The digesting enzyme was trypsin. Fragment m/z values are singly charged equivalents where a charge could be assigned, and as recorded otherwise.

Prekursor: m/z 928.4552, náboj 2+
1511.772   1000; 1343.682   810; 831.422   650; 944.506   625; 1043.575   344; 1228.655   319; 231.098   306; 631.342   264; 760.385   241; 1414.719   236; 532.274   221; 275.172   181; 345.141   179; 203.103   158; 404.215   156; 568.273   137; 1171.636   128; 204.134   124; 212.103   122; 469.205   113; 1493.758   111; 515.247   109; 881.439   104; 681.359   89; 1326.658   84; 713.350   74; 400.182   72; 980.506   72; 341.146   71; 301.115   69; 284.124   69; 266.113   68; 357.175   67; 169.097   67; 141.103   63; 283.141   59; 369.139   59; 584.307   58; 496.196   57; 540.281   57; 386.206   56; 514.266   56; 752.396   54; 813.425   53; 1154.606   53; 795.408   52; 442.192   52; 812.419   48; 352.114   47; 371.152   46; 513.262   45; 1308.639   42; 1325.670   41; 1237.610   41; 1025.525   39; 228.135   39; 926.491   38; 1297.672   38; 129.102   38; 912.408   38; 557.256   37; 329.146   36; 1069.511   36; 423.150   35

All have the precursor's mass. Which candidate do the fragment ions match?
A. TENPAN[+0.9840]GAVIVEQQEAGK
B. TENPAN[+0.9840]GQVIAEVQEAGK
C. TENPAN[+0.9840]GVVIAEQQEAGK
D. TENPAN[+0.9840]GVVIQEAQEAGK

Best fit: B

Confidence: 0.99
Annotated peaks:
1511.772,y15
1343.682,y13
831.422,y8
944.506,y9
1043.575,y10
1228.655,y12
231.098,b2
631.342,y6
760.385,y7
1414.719,y14
532.274,y5
275.172,y3
345.141,b3
203.103,a2
404.215,y4
568.273,int. PAN[+0.9840]GQV
1171.636,y11
204.134,y2
212.103,int. NP
469.205,int. PAN[+0.9840]GQ
1493.758,y15-H2O
515.247,y5-NH3
1326.658,y13-NH3
400.182,int. N[+0.9840]GQV
341.146,int. ENP
301.115,int. N[+0.9840]GQ
284.124,int. PAN[+0.9840]
357.175,int. EVQ
169.097,int. PA
141.103,int. PA-CO
283.141,int. NPA
386.206,y4-H2O
514.266,y5-H2O
1154.606,y11-NH3
442.192,b4
1325.670,y13-H2O
228.135,int. QV
926.491,y9-H2O
129.102,y1-H2O
912.408,b9
329.146,int. QEA